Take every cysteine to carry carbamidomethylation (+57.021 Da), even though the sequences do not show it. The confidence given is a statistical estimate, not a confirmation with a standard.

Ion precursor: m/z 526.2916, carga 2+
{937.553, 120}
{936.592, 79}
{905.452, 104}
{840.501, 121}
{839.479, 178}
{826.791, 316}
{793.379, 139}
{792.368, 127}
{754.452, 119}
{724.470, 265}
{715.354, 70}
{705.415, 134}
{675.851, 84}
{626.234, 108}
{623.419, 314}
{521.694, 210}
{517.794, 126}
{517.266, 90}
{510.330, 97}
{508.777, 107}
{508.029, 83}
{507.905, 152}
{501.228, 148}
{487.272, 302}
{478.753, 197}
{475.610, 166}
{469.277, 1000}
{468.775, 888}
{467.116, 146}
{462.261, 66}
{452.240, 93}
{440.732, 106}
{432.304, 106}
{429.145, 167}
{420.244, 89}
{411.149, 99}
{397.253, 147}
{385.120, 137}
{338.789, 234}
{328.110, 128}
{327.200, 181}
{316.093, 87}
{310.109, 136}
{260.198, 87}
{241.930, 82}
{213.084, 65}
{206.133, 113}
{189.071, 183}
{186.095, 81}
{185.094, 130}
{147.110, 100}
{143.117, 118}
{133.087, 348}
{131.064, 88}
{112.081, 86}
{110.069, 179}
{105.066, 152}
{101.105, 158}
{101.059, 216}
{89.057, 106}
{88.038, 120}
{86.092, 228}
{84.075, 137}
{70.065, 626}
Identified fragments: 147.110 is y1+, 260.198 is y2+, 397.253 is y3+, 510.330 is y4+, 623.419 is y5+, 724.470 is y6+, 839.479 is y7+, 420.244 is y7++, 468.775 is y8++, 213.084 is b2+, 328.110 is b3+, 792.368 is b7+, 905.452 is b8+, 310.109 is b3-H2O+, 411.149 is b4-H2O+, 88.038 is a1+, 185.094 is a2+, 70.065 is Imm-P, 101.105 is Imm-K, 110.069 is Imm-H, 469.277 is y8++ isotope
Possible identities: {"DPDTLLHLK": "99%"}
Modifications: none; Molecular formula: C47H78N12O15; Calculated monoisotopic mass: 1050.5710 Da; Precursor error: -2.2 ppm; Bond coverage: 8 of 8; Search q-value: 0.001; Protein's organism: Haloferax mediterranei; Precursor neutral mass: 1050.569 Da; Specificity: one end was not made by the enzyme

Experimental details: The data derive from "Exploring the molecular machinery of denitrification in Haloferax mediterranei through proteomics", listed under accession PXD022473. Species of origin: Haloferax mediterranei ATCC 33500. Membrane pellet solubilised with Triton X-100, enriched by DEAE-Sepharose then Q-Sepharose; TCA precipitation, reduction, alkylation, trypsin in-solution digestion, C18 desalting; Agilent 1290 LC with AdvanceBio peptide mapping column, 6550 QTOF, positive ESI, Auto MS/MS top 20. Sample details: strain: R-4 (ATCC 33500); material: membrane fraction (detergent micelles); genotype: wild type; treatment: anaerobic with 50 mM nitrate (denitrifying); time: 6 days anaerobic incubation; medium: 20% salt water with 0.5% yeast extract; extract: Triton X-100 solubilised membrane proteins; method: reversed-phase peptide LC, positive ESI QTOF, Auto MS/MS. The proteins were cleaved with trypsin. Peptide fragmentation: CID.